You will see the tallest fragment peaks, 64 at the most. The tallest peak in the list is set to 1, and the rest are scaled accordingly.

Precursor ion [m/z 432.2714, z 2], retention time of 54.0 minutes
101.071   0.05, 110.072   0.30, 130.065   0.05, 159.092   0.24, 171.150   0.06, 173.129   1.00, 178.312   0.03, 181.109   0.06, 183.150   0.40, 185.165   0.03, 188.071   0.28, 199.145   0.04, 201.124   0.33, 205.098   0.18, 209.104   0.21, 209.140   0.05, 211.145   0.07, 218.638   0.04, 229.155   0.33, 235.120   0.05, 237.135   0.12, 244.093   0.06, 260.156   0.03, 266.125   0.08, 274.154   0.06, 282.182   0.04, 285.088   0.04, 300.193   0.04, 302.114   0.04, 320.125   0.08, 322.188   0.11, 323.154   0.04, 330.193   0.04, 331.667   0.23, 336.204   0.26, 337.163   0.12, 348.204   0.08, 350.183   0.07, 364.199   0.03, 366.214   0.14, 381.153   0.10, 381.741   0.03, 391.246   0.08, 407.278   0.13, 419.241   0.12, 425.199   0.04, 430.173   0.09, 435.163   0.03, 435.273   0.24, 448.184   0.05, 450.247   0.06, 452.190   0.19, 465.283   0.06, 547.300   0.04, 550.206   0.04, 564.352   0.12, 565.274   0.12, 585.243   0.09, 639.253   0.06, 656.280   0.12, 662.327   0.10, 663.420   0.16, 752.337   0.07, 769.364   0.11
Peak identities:
ion	m/z
y2+ +PL	229.155
y3+ +H	366.214
y4+ +V	465.283
y5+ +V	564.352
y6+ +V	663.420
b2+ +SL	201.124
b3+ +V	300.193
y2-H2O+	211.145
y3-H2O+	348.204
b3-H2O+	282.182
a2+	173.129
VVH internal	336.204
VVVH internal	435.273
Imm-H	110.072
Potential peptides:
1. SLVVVHPL (high, 99%)
Modified residues: none
Precursor error: +0.7 ppm
Backbone bonds with an ion: 5 of 7
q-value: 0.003
Taxon: Homo sapiens
Termini: one end was not made by the enzyme
Residues the ladder does not order: S1-L2, P7-L8

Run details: Derived from Homo sapiens. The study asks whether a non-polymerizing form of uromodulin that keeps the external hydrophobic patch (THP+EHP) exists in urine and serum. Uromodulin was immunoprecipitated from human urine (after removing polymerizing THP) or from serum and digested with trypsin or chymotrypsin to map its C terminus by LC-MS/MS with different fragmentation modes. Sample conditions: method: Orbitrap Fusion Lumos, chymotrypsin digest, EThcD. enzyme=chymotrypsin. Fragmentation used: HCD.